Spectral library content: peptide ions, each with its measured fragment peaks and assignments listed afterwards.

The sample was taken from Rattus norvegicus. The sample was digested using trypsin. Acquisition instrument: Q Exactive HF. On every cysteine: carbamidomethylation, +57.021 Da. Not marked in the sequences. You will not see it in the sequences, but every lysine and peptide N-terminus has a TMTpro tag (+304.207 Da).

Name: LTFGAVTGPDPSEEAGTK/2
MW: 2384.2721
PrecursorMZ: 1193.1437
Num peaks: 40
138.055 5
230.170 11
233.180 5
305.215 11 intact tag
390.304 9 a1
418.299 32 b1
451.320 20 y1
519.346 20 b2
552.368 9 y2
609.389 27 y3
638.421 5 a3
648.405 5 b3-H2O
666.415 17 b3
680.427 21 y4
723.436 20 b4
766.479 11 a5
794.473 54 b5
809.469 14 y5
865.546 7 a6
893.542 49 b6
938.513 7 y6
962.462 5
976.578 4 b7-H2O
994.590 30 b7
1025.545 4 y7
1033.603 5 b8-H2O
1051.611 14 b8
1104.585 10 y8-H2O
1122.597 100 y8
1263.692 43 b10
1334.678 18 y10
1391.699 27 y11
1492.747 27 y12
1591.817 8 y13
1719.876 8 y15
1967.986 4 y17
2225.142 8
2229.158 13
2367.271 12
2385.281 70 precursor
Assignment confidence: 99%